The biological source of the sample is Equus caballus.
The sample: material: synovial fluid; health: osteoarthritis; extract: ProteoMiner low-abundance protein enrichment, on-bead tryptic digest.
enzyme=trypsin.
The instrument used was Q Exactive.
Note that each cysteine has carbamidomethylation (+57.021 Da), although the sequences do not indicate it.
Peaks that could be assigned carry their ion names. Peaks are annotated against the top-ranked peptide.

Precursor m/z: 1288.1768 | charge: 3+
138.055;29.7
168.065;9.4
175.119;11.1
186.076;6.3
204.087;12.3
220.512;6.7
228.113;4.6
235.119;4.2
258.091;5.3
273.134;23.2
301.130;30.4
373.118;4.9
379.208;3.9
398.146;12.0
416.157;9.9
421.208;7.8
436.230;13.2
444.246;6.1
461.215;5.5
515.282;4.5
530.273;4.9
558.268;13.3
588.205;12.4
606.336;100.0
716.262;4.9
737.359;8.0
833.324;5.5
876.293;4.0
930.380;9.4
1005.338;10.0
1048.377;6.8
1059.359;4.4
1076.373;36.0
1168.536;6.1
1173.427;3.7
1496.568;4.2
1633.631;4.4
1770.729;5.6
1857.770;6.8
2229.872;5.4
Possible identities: unassigned
Precursor neutral mass: 3861.509 Da